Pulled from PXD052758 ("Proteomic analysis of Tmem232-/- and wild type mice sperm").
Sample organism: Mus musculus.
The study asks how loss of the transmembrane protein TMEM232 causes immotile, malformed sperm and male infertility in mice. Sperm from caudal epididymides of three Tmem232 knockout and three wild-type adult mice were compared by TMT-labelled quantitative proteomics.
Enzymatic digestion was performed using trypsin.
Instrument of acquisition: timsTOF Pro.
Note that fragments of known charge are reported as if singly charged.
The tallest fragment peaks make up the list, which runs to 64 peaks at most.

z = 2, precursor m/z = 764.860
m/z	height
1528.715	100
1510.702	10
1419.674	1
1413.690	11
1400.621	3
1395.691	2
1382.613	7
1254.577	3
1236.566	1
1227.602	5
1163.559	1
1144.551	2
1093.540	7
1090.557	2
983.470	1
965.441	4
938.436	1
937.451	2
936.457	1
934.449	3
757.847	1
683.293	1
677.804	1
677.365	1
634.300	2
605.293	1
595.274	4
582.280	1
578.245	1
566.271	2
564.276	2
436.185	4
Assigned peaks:
mz,ion
436.185,y3 +C(+57.02)EK
564.276,y4 +K
677.365,y5 +L
934.449,y7 +PC(+57.02)
1090.557,y8 +R
1227.602,y9 +H
1413.690,y10 +W
595.274,b4
965.441,b7 +PC(+57.02)L
1093.540,b8 +K
1382.613,b10 +C(+57.02)E
1395.691,y10-18
578.245,b4-17
683.293,b10-17^2
937.451,a7
1528.715,p
Plausible peptides:
1) DWHRPC(+57.02)LKC(+57.02)EK - near certain, 99%
Mods: carbamidomethylation on C6 and carbamidomethylation on C9 | Calculated monoisotopic mass: 1527.7075 Da | Cleavages seen: 8 of 10 | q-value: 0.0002 | Source protein: Cysteine-rich protein 1 (Crip1, P63254) | Measured neutral mass: 1527.705 Da